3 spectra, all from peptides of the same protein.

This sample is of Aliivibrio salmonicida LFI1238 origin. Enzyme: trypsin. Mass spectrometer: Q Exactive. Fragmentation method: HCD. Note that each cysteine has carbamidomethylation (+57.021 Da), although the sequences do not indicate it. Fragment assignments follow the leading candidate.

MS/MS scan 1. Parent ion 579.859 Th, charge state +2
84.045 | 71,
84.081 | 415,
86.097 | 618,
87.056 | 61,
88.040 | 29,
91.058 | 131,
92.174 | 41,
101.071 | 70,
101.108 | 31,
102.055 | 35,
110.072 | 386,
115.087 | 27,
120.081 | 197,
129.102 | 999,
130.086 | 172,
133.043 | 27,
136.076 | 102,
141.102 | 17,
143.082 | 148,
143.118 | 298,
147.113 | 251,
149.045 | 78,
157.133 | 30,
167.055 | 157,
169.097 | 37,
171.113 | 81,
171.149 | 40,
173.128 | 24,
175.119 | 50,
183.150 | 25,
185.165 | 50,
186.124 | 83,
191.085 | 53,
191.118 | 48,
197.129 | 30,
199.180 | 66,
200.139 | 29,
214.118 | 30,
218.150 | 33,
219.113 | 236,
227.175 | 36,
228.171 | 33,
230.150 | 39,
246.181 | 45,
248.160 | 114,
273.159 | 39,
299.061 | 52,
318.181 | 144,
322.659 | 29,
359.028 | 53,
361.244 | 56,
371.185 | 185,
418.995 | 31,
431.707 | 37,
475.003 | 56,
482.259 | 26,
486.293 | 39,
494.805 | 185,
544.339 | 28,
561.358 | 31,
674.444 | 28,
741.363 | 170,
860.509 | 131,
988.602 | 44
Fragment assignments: y1+ (147.113), y2+ (248.160), y3+ (361.244), y5+ (561.358), y6+ (674.444), y8+ (860.509), y9+ (988.602), y9++ (494.805), y10++ (544.339), b2+ (171.113), y1-H2O+ (129.102), y1-NH3+ (130.086), y2-H2O+ (230.150), y9-NH3++ (486.293), a2+ (143.118), imm E-H2O (84.045), imm K-NH3 (84.081), imm L/I (86.097), imm K (101.108), imm E (102.055)
Sequence: AVKGELSILTK
Confidence in the match: 99%

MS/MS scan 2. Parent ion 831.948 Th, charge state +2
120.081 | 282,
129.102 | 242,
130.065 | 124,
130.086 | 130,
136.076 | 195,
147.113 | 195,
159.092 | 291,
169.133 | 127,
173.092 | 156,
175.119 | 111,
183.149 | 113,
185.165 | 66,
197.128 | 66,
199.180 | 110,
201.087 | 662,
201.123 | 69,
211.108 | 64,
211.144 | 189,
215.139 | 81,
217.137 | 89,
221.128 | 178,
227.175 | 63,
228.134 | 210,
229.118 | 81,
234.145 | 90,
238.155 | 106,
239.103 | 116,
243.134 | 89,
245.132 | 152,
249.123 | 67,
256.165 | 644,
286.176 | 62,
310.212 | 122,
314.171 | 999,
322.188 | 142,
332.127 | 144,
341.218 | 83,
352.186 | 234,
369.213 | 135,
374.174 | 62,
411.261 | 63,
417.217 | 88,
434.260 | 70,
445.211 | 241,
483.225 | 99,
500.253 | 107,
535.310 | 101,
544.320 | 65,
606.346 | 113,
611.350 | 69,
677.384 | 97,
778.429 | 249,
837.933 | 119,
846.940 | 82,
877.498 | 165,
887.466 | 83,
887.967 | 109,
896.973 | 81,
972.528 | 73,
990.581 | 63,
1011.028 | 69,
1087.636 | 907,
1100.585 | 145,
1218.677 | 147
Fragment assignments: y1+ (147.113), y2+ (234.145), y4+ (434.260), y5+ (535.310), y6+ (606.346), y7+ (677.384), y8+ (778.429), y9+ (877.498), y10+ (990.581), y11+ (1087.636), y11++ (544.320), y12+ (1218.677), b2+ (201.087), b3+ (314.171), b4+ (445.211), y1-H2O+ (129.102), y1-NH3+ (130.086), a2+ (173.092), a3+ (286.176), a4+ (417.217), internal-PL-CO (183.149), internal-VT (201.123), internal-PL (211.144), internal-EL-CO (215.139), internal-LM-CO (217.137), internal-EL (243.134), internal-LM (245.132), internal-PLV (310.212), internal-ELM (374.174), internal-PLVT (411.261)
Sequence: AELMMPLVTAATSLSK
Confidence in the match: 99%

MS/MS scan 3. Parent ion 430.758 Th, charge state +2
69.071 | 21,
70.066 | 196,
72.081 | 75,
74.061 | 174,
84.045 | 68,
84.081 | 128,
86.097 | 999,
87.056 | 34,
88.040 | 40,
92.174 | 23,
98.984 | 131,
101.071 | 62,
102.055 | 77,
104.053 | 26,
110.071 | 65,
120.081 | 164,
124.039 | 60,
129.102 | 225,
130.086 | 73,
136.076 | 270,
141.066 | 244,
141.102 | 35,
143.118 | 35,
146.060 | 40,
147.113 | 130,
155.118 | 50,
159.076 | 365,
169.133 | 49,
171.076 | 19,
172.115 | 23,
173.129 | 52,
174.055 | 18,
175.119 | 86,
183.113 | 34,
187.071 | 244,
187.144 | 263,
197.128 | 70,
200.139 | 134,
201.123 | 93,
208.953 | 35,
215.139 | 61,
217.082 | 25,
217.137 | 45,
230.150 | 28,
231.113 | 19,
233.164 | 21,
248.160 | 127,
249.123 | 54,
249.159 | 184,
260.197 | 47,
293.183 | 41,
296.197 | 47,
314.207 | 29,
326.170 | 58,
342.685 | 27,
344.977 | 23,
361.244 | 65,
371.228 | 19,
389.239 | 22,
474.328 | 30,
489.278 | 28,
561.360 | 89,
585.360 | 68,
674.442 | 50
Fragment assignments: y1+ (147.113), y2+ (248.160), y3+ (361.244), y4+ (474.328), y5+ (561.360), y6+ (674.442), b2+ (187.071), y1-H2O+ (129.102), y1-NH3+ (130.086), y2-H2O+ (230.150), a2+ (159.076), internal-LSI-H2O (296.197), internal-LSI (314.207), imm T (74.061), imm E-H2O (84.045), imm K-NH3 (84.081), imm L/I (86.097), imm E (102.055)
Sequence: GELSILTK
Confidence in the match: 99%

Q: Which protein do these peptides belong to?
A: Flagella basal body P-ring formation protein FlgA (flgA, B6EJH1).

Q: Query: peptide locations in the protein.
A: AELMMPLVTAATSLSK (122-137), AVKGELSILTK (200-210), GELSILTK (203-210).

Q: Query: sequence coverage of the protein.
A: 11%, that is 27 of 248 residues.